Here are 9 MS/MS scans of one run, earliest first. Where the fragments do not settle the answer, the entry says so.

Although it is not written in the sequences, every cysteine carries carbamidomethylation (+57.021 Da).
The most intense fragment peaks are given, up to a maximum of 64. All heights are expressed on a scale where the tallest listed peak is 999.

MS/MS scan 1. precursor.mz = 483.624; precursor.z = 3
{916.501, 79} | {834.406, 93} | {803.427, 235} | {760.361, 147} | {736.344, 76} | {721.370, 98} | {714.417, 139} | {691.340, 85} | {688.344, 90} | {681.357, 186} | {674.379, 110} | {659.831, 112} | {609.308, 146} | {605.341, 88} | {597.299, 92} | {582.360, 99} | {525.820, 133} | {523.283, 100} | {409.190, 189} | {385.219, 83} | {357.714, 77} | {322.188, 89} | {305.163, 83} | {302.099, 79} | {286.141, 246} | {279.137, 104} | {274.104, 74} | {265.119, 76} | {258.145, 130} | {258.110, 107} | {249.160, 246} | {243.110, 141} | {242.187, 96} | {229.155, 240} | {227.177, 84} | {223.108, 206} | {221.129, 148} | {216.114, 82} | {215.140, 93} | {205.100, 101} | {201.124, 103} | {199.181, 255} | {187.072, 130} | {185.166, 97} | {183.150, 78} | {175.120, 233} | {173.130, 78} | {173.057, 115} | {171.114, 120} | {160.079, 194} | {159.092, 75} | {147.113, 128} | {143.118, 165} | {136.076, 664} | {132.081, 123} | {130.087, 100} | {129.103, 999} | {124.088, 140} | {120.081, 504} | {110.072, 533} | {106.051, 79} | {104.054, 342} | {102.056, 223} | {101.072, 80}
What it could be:
* DGLIIKKPEIVHS (70%)
* other (30%)
Peak annotations:
102.056,immonium E
106.051,y1
110.072,immonium H
173.057,b2
243.110,y2
258.145,a3
286.141,b3
525.820,y9^2
582.360,y10^2
681.357,y6

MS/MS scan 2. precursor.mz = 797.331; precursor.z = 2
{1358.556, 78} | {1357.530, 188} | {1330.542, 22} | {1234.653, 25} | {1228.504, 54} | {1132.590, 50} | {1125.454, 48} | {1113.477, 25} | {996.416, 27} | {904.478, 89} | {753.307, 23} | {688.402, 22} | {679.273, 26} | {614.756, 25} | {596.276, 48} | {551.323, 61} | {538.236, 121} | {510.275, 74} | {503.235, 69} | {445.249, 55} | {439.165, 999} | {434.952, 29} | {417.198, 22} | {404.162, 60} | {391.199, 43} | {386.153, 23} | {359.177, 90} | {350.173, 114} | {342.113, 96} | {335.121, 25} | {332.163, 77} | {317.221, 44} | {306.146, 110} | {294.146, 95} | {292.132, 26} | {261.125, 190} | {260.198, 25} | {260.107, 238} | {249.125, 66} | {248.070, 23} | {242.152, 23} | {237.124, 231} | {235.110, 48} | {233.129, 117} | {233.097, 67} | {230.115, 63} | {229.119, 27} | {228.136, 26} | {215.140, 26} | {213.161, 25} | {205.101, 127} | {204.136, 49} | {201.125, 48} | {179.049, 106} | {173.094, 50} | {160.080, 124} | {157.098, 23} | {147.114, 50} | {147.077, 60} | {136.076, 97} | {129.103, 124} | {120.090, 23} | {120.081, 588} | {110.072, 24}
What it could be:
* MTGDSLAHGDQDEFA (30%)
* other (70%)
Peak annotations:
110.072,immonium H
120.081,immonium F
205.101,a2
233.097,b2
237.124,y2
614.756,b12^2
679.273,b13^2
1113.477,b11
1228.504,b12
1357.530,b13

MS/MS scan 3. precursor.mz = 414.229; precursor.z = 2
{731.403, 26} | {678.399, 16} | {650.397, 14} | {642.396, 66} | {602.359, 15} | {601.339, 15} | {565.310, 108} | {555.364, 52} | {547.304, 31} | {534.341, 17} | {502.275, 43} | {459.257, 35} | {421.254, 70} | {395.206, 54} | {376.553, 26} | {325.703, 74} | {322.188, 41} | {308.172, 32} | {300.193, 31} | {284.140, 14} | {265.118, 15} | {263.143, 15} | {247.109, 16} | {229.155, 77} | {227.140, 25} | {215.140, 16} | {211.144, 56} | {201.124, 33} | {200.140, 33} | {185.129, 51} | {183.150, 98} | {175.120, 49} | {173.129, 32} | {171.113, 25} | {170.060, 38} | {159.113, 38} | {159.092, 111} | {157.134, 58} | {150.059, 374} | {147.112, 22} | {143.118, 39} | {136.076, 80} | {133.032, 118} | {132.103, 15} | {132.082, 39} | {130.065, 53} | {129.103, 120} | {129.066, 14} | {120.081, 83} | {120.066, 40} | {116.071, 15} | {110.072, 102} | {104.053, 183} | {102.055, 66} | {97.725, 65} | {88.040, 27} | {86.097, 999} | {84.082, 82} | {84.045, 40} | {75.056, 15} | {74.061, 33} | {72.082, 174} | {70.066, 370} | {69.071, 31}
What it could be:
* GIHSIGLM (95%)
Modifications: none | Theoretical neutral mass: 826.4371 Da | Cleavages seen: 5 of 7 | Species: Nematostella vectensis
Peak annotations:
86.097,immonium L/I
104.053,immonium M
110.072,immonium H
143.118,a2
150.059,y1
171.113,b2
173.129,int. SI-CO
201.124,int. SI
263.143,y2
308.172,b3
395.206,b4
502.275,y5-H2O
547.304,b6-H2O
565.310,b6
650.397,a7
678.399,b7

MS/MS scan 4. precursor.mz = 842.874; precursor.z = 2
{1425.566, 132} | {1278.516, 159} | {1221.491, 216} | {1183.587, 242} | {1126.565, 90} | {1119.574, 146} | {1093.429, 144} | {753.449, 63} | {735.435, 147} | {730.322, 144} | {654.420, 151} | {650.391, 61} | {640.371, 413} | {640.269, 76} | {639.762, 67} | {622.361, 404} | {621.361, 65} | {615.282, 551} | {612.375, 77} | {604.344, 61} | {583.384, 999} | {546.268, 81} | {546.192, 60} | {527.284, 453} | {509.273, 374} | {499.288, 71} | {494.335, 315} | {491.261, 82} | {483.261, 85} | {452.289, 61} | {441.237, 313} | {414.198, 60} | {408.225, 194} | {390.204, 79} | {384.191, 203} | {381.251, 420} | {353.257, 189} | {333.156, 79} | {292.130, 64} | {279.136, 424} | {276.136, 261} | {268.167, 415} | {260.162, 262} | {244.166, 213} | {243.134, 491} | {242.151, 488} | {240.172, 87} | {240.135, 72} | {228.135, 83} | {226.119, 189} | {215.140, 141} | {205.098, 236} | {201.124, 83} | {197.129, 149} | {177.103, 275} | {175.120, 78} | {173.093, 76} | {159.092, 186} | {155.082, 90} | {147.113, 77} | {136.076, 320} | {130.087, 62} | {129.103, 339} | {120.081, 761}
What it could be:
* KEAESCDCIQGFQL (40%)
* KEAESCDCLQGFQL (40%)
* other (20%)
I/L variants: identical fragment masses.
Peak annotations (top candidate):
120.081,immonium F
240.135,b2-H2O
242.151,y2-H2O
243.134,y2-NH3
260.162,y2
390.204,y3-NH3
639.762,b11^2
640.269,b11^2+i
1093.429,b9
1221.491,b10
1278.516,b11
1425.566,b12

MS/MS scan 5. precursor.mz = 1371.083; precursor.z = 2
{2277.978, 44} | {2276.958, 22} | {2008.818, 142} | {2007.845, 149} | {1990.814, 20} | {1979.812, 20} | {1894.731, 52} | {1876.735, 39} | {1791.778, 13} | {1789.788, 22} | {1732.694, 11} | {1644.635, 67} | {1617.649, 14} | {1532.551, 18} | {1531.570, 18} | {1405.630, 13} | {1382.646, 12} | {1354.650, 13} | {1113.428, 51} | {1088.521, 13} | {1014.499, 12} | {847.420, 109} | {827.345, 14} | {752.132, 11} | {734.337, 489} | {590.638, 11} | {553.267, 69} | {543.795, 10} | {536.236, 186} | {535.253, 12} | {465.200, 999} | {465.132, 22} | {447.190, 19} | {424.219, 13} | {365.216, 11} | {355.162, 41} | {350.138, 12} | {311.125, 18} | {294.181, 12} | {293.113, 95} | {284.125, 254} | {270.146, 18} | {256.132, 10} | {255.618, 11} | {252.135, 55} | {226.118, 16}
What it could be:
* AEITCHDNGDGSCNISYLPTAPGEY (90%)
Modifications: only the fixed ones | Theoretical neutral mass: 2740.1381 Da | Cleavages seen: 9 of 24 | Species: Nematostella vectensis
Peak annotations:
226.118,int. APG
252.135,int. PTA-H2O
270.146,int. PTA
284.125,int. PGE
293.113,y2-H2O
311.125,y2
350.138,y3-H2O
355.162,int. APGE
424.219,int. PTAPG
447.190,y4-H2O
465.200,y4
536.236,y5
553.267,int. PTAPGE
734.337,y7
827.345,b7
847.420,y8
1113.428,b10
1531.570,b14
1644.635,b15
1876.735,b17-H2O
1894.731,b17
1990.814,b18-NH3
2007.845,b18
2276.958,b21
2277.978,b21+i

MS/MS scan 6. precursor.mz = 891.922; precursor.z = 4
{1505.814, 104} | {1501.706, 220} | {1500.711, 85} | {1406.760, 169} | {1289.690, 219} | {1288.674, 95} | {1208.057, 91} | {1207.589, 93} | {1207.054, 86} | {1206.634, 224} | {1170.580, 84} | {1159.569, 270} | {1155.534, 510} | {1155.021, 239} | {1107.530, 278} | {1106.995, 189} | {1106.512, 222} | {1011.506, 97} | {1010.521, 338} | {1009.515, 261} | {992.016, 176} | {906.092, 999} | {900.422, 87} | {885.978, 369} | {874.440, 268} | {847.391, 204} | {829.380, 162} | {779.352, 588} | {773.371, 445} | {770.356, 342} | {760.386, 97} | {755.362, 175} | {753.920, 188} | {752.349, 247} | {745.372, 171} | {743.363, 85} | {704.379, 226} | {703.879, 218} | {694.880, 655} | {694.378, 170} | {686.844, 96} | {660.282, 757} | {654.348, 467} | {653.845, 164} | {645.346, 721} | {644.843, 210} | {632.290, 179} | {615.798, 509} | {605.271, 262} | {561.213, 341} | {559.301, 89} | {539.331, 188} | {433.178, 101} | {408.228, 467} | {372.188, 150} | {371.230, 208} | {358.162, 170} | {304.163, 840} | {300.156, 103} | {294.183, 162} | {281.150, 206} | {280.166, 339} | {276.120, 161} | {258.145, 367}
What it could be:
* GSLLEDMTPPVNPPAEIEDPDDKRPEDWDER isolated at M+2 (90%)
Modifications: none | Theoretical neutral mass: 3561.6206 Da | Cleavages seen: 8 of 30 | Species: Nematostella vectensis
Peak annotations:
258.145,b3
294.183,int. PPV
304.163,y2
358.162,int. LED
371.230,b4
408.228,int. PPVN
605.271,y4
615.798,y9^2
770.356,y19^3
779.352,y12^2
829.380,b8-H2O
847.391,b8
906.092,y23^3
1155.021,y19^2

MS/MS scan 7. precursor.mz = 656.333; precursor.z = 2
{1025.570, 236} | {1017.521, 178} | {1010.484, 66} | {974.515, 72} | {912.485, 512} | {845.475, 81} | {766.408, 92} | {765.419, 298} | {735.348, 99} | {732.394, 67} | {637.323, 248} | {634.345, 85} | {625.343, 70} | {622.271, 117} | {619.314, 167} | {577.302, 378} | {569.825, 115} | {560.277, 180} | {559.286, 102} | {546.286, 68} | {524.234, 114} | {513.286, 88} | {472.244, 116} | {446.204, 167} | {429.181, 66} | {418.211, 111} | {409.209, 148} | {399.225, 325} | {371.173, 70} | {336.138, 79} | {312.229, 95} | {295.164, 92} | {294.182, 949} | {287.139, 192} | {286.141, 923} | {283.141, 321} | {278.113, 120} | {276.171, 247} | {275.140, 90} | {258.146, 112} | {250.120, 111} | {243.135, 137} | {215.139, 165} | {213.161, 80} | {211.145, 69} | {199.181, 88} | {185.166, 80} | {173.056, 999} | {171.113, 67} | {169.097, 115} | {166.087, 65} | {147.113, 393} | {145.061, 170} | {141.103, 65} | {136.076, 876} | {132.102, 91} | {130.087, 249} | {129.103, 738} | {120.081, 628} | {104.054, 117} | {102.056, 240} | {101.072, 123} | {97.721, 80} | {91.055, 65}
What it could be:
* TGQFGMIPANYL (75%)
* other (25%)
Peak annotations:
101.072,immonium Q
104.054,immonium M
120.081,immonium F
132.102,y1
136.076,immonium Y
283.141,int. PAN
287.139,b3
295.164,y2
336.138,int. FGM
409.209,y3
446.204,int. PANY
560.277,y5-NH3
577.302,y5
622.271,b6
735.348,b7

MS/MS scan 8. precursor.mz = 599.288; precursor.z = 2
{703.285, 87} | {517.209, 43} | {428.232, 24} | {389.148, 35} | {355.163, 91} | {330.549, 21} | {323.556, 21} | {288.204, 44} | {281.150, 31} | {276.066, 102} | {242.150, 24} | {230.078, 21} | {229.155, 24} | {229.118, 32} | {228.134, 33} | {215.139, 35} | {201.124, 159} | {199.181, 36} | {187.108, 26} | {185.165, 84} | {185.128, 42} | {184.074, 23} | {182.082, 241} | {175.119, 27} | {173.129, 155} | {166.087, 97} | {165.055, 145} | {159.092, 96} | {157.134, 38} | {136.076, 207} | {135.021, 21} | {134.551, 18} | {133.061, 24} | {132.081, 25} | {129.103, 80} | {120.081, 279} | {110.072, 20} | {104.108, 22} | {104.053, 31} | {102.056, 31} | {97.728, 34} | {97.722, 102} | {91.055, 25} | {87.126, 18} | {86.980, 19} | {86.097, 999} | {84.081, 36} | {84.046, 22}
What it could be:
* DCLQWITVY (99%)
Modifications: only the fixed ones | Theoretical neutral mass: 1196.5536 Da | Cleavages seen: 6 of 8 | Species: Nematostella vectensis
Peak annotations:
84.046,immonium Q-NH3
86.097,immonium L/I
136.076,immonium Y
159.092,immonium W
173.129,int. TV-CO
182.082,y1
201.124,int. TV
215.139,int. IT
242.150,int. LQ
276.066,b2
281.150,y2
389.148,b3
428.232,int. LQW
517.209,b4
703.285,b5

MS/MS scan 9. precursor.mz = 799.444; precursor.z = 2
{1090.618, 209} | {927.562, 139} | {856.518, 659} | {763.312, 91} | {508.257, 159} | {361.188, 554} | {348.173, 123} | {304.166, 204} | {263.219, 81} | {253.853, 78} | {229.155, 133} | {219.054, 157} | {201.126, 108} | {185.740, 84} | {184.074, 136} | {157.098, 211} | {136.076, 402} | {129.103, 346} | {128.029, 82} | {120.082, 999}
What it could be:
* (+43.01)-IFGFYAPGLTVELK (40%)
* other (60%)
Peak annotations:
120.082,immonium F
129.103,a1
136.076,immonium Y
157.098,b1
201.126,int. TV
304.166,b2
361.188,b3
508.257,b4
856.518,y8
1090.618,y10

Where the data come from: The sample was sourced from Nematostella vectensis. Sample details: material: whole polyps (3 females pooled); strain: North Carolina population; treatment: control (20 °C, normal conditions). Protein digestion was performed with trypsin. These are HCD spectra acquired on Q Exactive.